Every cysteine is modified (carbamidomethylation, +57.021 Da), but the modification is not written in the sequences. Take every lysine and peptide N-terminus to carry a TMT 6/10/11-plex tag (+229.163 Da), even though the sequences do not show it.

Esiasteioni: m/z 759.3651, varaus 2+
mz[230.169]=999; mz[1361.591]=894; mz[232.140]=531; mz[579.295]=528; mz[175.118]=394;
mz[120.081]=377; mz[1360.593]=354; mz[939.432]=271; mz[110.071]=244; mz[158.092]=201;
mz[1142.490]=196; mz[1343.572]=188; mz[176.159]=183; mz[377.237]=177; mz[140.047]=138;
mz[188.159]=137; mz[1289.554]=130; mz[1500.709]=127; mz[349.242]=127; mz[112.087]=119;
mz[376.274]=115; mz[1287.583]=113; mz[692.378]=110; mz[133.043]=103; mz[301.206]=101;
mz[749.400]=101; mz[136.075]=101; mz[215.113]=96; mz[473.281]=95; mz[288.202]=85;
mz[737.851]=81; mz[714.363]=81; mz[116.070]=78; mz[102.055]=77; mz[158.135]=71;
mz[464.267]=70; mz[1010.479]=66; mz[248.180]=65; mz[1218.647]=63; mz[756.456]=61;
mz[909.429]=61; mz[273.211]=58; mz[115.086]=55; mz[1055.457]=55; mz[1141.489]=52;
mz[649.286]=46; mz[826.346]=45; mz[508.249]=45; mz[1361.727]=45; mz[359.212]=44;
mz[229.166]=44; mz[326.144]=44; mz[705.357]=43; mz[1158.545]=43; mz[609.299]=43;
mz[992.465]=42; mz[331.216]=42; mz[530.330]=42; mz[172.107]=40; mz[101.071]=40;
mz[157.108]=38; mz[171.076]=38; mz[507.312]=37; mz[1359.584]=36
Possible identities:
#1 FSDIGCTFEGR, 0.99
Chemical formula: C63[13C]4H101N16[15N]O21S
Bonds covered: 9 of 10
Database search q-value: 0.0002
Precursor neutral mass: 1516.716 Da
Order not fixed by the main ion series: F8-E9
Peak assignments:
m/z 230.169: tag ion
m/z 232.140: y2
m/z 579.295: b3
m/z 175.118: y1
m/z 120.081: imm F
m/z 939.432: y8
m/z 158.092: y1-NH3
m/z 377.237: b1
m/z 349.242: a1
m/z 112.087: imm R-NH3
m/z 692.378: b4
m/z 133.043: imm C(cam)
m/z 749.400: b5
m/z 215.113: y2-NH3
m/z 102.055: imm E
m/z 464.267: b2
m/z 1010.479: b7
m/z 909.429: b6
m/z 1141.489: y10
m/z 826.346: y7
m/z 508.249: y4
m/z 609.299: y5
m/z 992.465: b7-H2O
m/z 157.108: y1-H2O

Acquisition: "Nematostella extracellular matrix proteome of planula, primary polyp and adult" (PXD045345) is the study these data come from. Organism of origin: Nematostella vectensis. The sample: material: decellularized mesoglea (extracellular matrix). The peptides come from proteins digested with trypsin. The instrument in this experiment was Q Exactive.